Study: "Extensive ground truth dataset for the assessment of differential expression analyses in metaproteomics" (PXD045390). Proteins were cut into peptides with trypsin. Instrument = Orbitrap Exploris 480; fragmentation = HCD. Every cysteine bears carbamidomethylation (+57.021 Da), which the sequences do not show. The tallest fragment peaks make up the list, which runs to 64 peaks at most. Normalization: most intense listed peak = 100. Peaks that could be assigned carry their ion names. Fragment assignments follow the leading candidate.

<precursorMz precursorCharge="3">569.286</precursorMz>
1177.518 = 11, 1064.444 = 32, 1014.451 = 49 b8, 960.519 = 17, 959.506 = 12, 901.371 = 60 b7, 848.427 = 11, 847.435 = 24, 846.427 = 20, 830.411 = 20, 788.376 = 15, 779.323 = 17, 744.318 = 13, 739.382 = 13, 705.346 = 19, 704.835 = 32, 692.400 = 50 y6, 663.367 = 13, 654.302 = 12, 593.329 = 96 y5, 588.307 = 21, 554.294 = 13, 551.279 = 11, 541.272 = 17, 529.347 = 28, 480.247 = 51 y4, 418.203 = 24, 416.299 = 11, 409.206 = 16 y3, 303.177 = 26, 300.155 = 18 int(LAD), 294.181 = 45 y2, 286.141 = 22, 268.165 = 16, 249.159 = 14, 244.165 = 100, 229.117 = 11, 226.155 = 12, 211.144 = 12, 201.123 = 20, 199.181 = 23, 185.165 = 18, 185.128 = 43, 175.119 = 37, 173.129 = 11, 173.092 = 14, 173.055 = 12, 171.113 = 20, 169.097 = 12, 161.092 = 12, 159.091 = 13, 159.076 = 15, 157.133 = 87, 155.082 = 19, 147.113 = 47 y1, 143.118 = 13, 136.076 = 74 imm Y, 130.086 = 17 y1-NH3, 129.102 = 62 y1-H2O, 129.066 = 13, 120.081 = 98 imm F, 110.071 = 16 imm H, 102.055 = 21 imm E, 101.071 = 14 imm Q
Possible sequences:
  YQHEIDDLVLADFK (99%)
Elemental formula: C78H116N18O25
Explained intensity: 42%
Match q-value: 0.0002
Measured neutral mass: 1704.836 Da
Order taken from the database: Y1-D7